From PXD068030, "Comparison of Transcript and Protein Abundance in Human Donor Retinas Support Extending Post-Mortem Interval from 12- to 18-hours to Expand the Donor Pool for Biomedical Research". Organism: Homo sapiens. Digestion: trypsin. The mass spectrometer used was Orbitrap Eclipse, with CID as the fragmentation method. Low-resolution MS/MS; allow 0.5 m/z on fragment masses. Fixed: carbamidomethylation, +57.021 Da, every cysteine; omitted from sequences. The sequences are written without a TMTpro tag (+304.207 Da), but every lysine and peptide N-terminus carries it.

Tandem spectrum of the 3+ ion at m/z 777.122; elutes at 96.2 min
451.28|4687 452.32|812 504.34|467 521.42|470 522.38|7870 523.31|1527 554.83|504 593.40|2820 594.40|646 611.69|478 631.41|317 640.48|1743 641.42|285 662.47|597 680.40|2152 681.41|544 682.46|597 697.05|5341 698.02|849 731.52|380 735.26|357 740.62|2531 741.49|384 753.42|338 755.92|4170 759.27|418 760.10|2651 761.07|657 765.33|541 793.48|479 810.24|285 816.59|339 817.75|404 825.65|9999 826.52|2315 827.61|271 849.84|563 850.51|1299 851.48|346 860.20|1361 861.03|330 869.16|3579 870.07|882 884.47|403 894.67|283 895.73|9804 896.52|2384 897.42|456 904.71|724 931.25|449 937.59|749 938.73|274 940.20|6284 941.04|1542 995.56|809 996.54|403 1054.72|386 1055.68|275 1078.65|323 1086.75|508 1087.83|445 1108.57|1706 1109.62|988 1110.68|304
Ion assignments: y1 +K at 451.28, y2 +A at 522.38, y3 +A at 593.40, y4 +S at 680.40, y5 +L at 793.48, y6 +G at 850.51, y7 +S at 937.59, b6 at 995.56, b7 +I at 1108.57, b10 2+ +GGG at 640.48, b11 2+ +I at 697.05, b12 2+ +S at 740.62, b14 2+ +GL at 825.65, b15 2+ +S at 869.16, b17 2+ +AA at 940.20, y2-H2O at 504.34, b13-H2O 2+ at 760.10, b15-H2O 2+ at 860.20, b16-H2O 2+ at 895.73, y1 isotope at 452.32, y2 isotope at 523.31, y3 isotope at 594.40, y4 isotope at 681.41, y6 isotope at 851.48, y7 isotope at 938.73, b6 isotope at 996.54, b7 isotope at 1109.62
Hits:
#1 MFDVVVIGGGISGLSAAK (confidence 99%)
Modifications: only the fixed ones; Monoisotopic mass: 2328.3372 Da; Organism: Homo sapiens; Measured neutral mass: 2328.344 Da; Peptide ends: one end was not made by the enzyme